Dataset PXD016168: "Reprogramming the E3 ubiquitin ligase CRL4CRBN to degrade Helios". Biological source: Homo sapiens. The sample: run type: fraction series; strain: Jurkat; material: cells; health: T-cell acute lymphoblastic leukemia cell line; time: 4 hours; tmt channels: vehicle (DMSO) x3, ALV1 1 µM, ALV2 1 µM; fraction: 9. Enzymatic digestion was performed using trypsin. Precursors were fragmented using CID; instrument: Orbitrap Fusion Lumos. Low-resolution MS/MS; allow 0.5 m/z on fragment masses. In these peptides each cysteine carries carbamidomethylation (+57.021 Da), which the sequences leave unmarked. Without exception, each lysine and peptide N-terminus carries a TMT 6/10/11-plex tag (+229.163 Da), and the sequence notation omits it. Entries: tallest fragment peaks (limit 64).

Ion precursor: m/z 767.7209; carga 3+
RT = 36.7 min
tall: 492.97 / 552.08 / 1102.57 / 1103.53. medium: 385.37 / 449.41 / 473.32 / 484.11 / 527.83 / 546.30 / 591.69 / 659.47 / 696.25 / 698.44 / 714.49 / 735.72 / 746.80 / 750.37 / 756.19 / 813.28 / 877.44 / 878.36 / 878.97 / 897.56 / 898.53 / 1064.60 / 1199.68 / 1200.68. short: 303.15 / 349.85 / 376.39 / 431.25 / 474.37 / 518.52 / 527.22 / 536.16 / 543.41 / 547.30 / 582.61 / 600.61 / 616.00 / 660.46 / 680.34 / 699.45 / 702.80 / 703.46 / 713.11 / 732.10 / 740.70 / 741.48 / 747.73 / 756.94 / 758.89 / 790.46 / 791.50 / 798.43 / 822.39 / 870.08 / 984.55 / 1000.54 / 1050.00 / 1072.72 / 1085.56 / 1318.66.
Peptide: AATPQAQSSQPQSMLDQQR (confidence 99%)
Modified residues: only the fixed ones; Chemical formula: C91[13C]4H158N29[15N]O34S; Precursor mass error: +1.2 ppm; Matched intensity: 50%; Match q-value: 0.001; Source protein: Bromodomain-containing protein 4 (BRD4, O60885); Position in protein: 1307-1325; Residues the ladder does not order: A1-T3, P4-Q5, P11-Q12, Q18-R19
Annotated peaks:
y9^2+: 552.08
y9: 1102.57
b8^2+: 492.97
b10: 1199.68
b3: 473.32
y4: 546.30
y5 or y11^2+: 659.47
b7: 897.56
b5: 698.44
y7: 877.44
b6^2+: 385.37
b7 isotope: 898.53
b7^2+: 449.41
y3: 431.25
b5^2+: 349.85
b5 isotope: 699.45
b10^2+: 600.61
y2: 303.15
b14^2+: 822.39
y4 isotope: 547.30
y6: 790.46
b3 isotope: 474.37
y10^2+: 616.00
b5-H2O: 680.34
b8: 984.55
b12^2+: 713.11
y12^2+: 702.80
y9-NH3: 1085.56